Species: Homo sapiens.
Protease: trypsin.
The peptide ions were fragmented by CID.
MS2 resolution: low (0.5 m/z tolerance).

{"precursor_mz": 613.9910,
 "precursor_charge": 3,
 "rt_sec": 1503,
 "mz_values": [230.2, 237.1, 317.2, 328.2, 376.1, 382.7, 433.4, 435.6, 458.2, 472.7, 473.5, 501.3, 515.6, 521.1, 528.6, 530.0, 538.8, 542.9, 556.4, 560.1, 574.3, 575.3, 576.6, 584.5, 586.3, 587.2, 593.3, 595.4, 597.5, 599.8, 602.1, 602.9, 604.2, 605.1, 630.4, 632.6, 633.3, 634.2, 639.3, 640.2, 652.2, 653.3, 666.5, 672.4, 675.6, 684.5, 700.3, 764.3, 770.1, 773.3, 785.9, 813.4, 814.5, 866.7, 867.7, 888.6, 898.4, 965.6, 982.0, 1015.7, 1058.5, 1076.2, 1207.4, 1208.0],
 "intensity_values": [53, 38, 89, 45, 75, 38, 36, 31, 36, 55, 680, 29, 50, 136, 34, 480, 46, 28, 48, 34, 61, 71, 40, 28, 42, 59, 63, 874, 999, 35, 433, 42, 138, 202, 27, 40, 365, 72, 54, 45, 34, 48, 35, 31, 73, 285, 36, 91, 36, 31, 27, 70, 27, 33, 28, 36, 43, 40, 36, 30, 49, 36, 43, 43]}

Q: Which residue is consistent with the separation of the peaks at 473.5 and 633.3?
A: They sit 159.8 apart, and that matches cysteine (C) with carbamidomethylation (residue mass 160.0).

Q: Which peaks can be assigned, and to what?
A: y1 +K[TMT6plex] 376.1 | y2 +P 473.5 | y3 +C[Carbamidomethyl] 633.3 | y3^2 317.2 | y4 +M 764.3 | b4 672.4 | b5 +T 773.3 | b6 +D 888.6 | b8^2 +ST 538.8 | b9^2 +M 604.2 | b10^2 +C[Carbamidomethyl] 684.5 | b8-18^2 530.0 | b9-18^2 595.4 | y3+i 634.2

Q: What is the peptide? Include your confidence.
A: [TMT6plex]-TVEITDSTMC[Carbamidomethyl]PK[TMT6plex]
Match confidence: 99%
Also possible: n/a

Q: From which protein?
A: FERM and PDZ domain-containing protein 4 (FRMPD4, Q14CM0), residues 579 to 590.